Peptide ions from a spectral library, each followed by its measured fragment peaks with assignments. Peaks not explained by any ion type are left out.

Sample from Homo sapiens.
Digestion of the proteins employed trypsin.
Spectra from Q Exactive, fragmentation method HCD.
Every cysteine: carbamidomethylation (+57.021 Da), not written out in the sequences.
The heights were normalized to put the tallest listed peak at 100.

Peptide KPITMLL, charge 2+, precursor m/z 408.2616
70.066(9) [imm P]
84.082(9) [imm K-NH3]
86.097(100) [imm L/I]
104.052(6) [imm M]
132.103(30) [y1]
226.158(2) [b2]
245.189(4) [y2]
294.187(8) [internal PIT-H2O]
312.193(2) [internal PIT]
339.244(5) [b3]
440.292(5) [b4]
443.240(3) [internal PITM]
553.318(3) [b5-H2O]
571.332(23) [b5]
684.417(12) [b6]
Certainty: highly likely

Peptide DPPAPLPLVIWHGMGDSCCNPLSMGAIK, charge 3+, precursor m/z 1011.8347
213.089(74) [b2]
266.153(21) [internal PPA]
292.132(47) [b3-H2O]
310.144(100) [b3]
310.217(17) [internal PLV]
353.186(13) [a4]
379.239(16) [internal PAPL]
381.181(90) [b4]
388.261(23) [y4]
421.285(9) [internal PLPL]
423.303(12) [internal LPLV]
519.304(14) [y5]
520.356(18) [internal PLPLV]
591.323(12) [b6]
606.334(22) [y6]
633.443(14) [internal PLPLVI]
798.474(10) [y8-H2O]
816.473(31) [y8]
917.892(12) [y17++]
930.523(10) [y9]
1067.469(9) [y19++]
1090.533(10) [y10]
1222.050(61) [y22++]
1337.612(27) [y12]
1509.632(17) [y14]
1640.676(9) [y15]
1697.683(43) [y16]
Certainty: almost certain

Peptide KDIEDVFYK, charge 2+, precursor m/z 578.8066
84.046(8) [imm E-H2O]
84.082(79) [imm K-NH3]
86.097(100) [imm L/I]
88.040(6) [imm D]
101.109(6) [a1]
102.056(6) [imm E]
120.082(21) [imm F]
129.104(59) [y1-H2O]
130.088(17) [y1-NH3]
136.077(32) [imm Y]
147.115(36) [y1]
201.125(7) [internal DI-CO]
226.122(6) [b2-H2O]
227.106(7) [b2-NH3]
229.122(4) [internal DI]
244.128(6) [b2]
245.082(4) [internal ED]
310.179(15) [y2]
457.249(11) [y3]
556.319(8) [y4]
601.286(5) [b5]
671.355(4) [y5]
800.392(8) [y6]
847.430(7) [b7]
913.469(10) [y7]
1010.501(4) [b8]
1028.503(15) [y8]
Certainty: almost certain

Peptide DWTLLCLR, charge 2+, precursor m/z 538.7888
86.097(100) [imm L/I]
159.095(20) [imm W]
175.121(24) [y1]
274.121(44) [a2]
284.104(10) [b2-H2O]
302.118(15) [b2]
448.241(13) [y3]
561.324(36) [y4]
674.412(28) [y5]
775.461(56) [y6]
944.524(16) [y7-NH3]
Certainty: almost certain

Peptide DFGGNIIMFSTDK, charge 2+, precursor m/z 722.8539
120.082(52) [imm F]
129.104(28) [y1-H2O]
130.088(18) [y1-NH3]
147.115(34) [y1]
235.110(100) [a2]
263.107(18) [b2]
450.222(27) [y4]
474.170(11) [b5-NH3]
597.295(28) [y5]
728.328(39) [y6]
841.420(47) [y7]
954.488(13) [y8]
1125.553(11) [y10]
1182.602(32) [y11]
Certainty: almost certain